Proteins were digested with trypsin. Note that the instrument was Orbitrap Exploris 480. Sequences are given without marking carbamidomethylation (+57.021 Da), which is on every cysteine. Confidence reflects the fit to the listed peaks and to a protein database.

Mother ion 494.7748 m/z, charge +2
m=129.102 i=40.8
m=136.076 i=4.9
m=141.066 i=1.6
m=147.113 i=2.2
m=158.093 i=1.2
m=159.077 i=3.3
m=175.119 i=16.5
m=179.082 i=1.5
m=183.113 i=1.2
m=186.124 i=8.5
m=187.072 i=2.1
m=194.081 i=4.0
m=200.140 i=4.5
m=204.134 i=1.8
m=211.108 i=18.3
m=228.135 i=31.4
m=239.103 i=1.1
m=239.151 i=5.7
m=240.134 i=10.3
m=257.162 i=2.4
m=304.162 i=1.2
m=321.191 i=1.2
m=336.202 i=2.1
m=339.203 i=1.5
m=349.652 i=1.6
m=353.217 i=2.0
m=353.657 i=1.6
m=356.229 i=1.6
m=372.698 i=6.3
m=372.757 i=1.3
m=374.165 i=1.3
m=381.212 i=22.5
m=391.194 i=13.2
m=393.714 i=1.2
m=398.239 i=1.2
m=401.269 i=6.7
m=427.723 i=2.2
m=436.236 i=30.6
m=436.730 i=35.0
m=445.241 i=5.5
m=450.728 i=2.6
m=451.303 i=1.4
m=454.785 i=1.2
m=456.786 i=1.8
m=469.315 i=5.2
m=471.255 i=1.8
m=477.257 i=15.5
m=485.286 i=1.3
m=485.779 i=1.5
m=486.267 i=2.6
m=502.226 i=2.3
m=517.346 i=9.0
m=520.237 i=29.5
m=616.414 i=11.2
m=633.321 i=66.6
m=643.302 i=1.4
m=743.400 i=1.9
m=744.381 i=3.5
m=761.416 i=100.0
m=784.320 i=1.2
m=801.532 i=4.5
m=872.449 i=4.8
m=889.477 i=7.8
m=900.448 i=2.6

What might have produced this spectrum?
VQKLESER - confident, 99%

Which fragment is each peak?
158.093 y1-NH3 | 175.119 y1 | 200.140 a2 | 211.108 b2-NH3 | 228.135 b2 | 257.162 int QK | 304.162 y2 | 339.203 b3-NH3 | 356.229 b3 | 372.698 y6-NH3++ | 374.165 y3-NH3 | 381.212 y6++ | 391.194 y3 | 436.236 y7-H2O++ | 436.730 y7-NH3++ | 445.241 y7++ | 451.303 b4-H2O | 469.315 b4 | 486.267 prec-NH3++ | 502.226 y4-H2O | 520.237 y4 | 633.321 y5 | 743.400 y6-H2O | 761.416 y6 | 872.449 y7-NH3 | 889.477 y7
Probably mixed in: GEGKVTLKR [z=2] - 187.072 b2 | 471.255 b5 | 517.346 y4 | 616.414 y5 | 801.532 y7